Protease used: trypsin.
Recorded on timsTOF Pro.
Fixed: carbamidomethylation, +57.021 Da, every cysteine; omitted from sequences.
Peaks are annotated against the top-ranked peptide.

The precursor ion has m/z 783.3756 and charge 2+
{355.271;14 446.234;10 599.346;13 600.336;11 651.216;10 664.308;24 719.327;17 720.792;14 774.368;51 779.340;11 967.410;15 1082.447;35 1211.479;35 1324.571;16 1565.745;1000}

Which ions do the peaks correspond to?
446.234 y(4); 664.308 y(6); 779.340 y(7); 967.410 y(9); 1082.447 y(10); 1211.479 y(11); 1324.571 y(12); 719.327 y(13)++; 355.271 b(3); 599.346 b(5); 774.368 precursor-H2O++; 1565.745 precursor

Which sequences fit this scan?
KLLEDTSDMSAAER
Confidence: firm
Could also be: none

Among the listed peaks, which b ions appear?
b3 and b5.

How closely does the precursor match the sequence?
The expected m/z is 783.3774, making the error -2.3 ppm.